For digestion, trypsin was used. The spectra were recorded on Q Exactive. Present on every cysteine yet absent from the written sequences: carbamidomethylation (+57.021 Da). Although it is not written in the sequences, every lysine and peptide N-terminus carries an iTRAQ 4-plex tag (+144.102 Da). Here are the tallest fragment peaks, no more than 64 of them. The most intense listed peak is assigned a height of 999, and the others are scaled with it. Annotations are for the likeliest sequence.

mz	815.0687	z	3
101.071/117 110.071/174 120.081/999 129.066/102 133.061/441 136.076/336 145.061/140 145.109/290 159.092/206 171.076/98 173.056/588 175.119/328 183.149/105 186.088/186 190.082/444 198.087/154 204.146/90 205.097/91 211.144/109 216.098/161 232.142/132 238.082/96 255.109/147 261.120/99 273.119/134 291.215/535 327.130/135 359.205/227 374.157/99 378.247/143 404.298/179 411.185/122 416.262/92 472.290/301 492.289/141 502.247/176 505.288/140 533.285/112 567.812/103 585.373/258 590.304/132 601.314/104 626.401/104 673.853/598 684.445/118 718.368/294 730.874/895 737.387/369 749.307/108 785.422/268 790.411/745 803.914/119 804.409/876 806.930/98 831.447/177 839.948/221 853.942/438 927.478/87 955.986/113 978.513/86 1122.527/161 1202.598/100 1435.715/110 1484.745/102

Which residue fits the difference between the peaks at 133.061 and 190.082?
Subtraction gives 57.021, which matches the residue mass of glycine (G) (57.021).

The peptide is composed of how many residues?
Peptide length = 22 residues.

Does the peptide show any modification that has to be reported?
Modifications to report: none.

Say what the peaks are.
| m/z | ion |
|---|---|
| 101.071 | imm. Q |
| 120.081 | imm. F |
| 129.066 | int(GA) |
| 133.061 | y1 |
| 145.061 | int(SG) |
| 145.109 | intact tag |
| 173.056 | y2-NH3 |
| 186.088 | int(GQ) |
| 190.082 | y2 |
| 198.087 | int(QS-H2O) |
| 204.146 | a1 |
| 205.097 | int(FG) |
| 216.098 | int(QS) |
| 232.142 | b1 |
| 255.109 | int(GQS-H2O) |
| 261.120 | y3 |
| 273.119 | int(GQS) |
| 327.130 | int(PDN) |
| 505.288 | a4 |
| 533.285 | b4 |
| 567.812 | b9++ |
| 590.304 | b5 |
| 673.853 | b11++ |
| 718.368 | b6 |
| 730.874 | b12++ |
| 804.409 | b13++ |
| 831.447 | b7 |
| 853.942 | b14++ |
| 927.478 | b15++ |
| 955.986 | b16++ |
| 978.513 | b8 |

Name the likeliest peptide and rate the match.
1) SGPFGQIFRPDNFVFGQSGAGN, firm, 99%